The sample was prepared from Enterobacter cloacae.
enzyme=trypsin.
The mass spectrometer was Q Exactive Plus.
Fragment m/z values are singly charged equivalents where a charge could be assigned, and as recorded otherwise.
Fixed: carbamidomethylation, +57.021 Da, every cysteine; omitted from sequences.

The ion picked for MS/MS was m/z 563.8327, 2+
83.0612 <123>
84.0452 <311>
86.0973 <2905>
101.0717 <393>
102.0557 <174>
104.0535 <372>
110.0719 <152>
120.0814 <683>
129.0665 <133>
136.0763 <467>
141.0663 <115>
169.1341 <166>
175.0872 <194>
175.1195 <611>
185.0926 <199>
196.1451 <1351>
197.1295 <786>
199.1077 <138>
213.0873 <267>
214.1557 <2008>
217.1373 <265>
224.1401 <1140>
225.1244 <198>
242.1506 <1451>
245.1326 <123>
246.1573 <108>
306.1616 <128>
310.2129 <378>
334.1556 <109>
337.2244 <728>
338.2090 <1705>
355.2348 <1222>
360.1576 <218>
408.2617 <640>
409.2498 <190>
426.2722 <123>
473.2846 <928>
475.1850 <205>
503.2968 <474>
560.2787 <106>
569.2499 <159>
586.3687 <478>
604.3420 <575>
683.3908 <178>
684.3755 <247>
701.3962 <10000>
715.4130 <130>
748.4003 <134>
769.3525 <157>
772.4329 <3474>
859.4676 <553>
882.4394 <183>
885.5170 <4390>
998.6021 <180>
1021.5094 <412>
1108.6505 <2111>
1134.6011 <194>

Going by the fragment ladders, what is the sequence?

The precursor's neutral mass is 1125.651 Da, given m/z 563.8327 and charge 2+.

With water plus a proton (19.018) as the starting point, the y ladder from the C-terminus reads:
y1 175.1195: +156.1017 = R
y2 246.1573: +71.0378 = A
y ion 503.2968: +257.1395 = possibly E + K, or R + T (order not shown)
y ion 604.3420: +101.0452 = T
y ion 701.3962: +97.0542 = P
y ion 772.4329: +71.0367 = A
y ion 885.5170: +113.0841 = L/I
y ion 998.6021: +113.0851 = L/I
Step from the last y ion to MH+: 128.06 = Q

b ladder from the N-terminus, baseline proton = 1.007:
b2 242.1506: +241.1433 = possibly L/I + Q (order not shown)
b3 355.2348: +113.0842 = L/I
b4 426.2722: +71.0374 = A

So far the sequence reads QLLAPT(257.1395 Da)AR, with masses in place of the unread parts. Any L could be I.

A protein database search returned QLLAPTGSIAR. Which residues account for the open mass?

257.1395 = GSI (calculated 257.138)
Peptide mass: 1125.651 Da (calculated).

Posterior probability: 0.99
Matched peaks:
  701.40 y7
  885.52 y9
  772.43 y8
  86.10 immonium L/I
  214.16 a2
  338.21 b3-NH3
  242.15 b2
  355.23 b3
  224.14 b2-H2O
  337.22 b3-H2O
  408.26 b4-H2O
  175.12 y1
  604.34 y6
  503.30 y5
  101.07 a1
  84.05 immonium Q-NH3
  684.38 y7-NH3
  225.12 b2-NH3
  409.25 b4-NH3
  998.60 y10
  683.39 y7-H2O
  199.11 int. PT
  426.27 b4
  246.16 y2